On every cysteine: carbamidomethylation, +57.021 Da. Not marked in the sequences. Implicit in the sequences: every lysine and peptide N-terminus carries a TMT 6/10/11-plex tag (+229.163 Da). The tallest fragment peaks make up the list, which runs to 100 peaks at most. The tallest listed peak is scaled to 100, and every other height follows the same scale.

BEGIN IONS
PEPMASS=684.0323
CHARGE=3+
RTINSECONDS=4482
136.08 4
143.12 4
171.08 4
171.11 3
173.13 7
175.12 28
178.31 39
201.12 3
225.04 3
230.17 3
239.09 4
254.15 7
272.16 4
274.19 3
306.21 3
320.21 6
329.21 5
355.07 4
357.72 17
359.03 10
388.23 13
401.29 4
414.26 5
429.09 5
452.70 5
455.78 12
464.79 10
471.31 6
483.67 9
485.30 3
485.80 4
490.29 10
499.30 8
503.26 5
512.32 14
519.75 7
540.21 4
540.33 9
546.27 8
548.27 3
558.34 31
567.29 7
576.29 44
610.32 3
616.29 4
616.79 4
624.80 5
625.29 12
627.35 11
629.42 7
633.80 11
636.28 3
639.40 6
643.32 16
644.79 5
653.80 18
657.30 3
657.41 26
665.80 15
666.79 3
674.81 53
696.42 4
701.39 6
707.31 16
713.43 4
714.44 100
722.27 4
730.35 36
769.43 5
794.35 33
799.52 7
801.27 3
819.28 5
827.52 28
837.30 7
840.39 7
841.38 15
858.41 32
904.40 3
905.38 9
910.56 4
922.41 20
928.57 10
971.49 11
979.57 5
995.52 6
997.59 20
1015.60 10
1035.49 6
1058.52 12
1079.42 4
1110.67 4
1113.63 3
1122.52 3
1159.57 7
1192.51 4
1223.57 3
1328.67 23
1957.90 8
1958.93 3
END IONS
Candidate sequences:
1) GLASVGLTSLQSGM(+15.99)DNVR: confident, 99%
Modifications: oxidation on M14; Share of listed intensity explained: 51%; Bond coverage: 14 of 17; Order taken from the database: G1-A3, G13-M14
Assignments:
175.12: y1
230.17: intact tag
254.15: int. LAS-18
272.16: int. LAS
274.19: y2
388.23: y3
452.70: y8-18^2
471.31: b3
503.26: y4
540.33: b4-18
558.34: b4
629.42: a5
639.40: b5-18
643.32: y6-64
657.41: b5
696.42: b6-18
707.31: y6
714.44: b6
730.35: y7-64
794.35: y7
799.52: a7
827.52: b7
858.41: y8-64
904.40: y8-18
905.38: y8-17
910.56: b8-18
922.41: y8
928.57: b8
971.49: y9-64
997.59: b9-18
1015.60: b9
1035.49: y9
1058.52: y10-64
1110.67: b10-18
1122.52: y10
1159.57: y11-64
1223.57: y11

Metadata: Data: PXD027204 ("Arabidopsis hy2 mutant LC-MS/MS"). This one is from Arabidopsis thaliana. Sample conditions: strain: Col-4; material: seedlings; genotype: wild type; medium: half-strength Murashige and Skoog, 1% sucrose, agar; fraction: 5. enzyme=trypsin. Fragmentation by HCD; spectra measured on Orbitrap Fusion Lumos.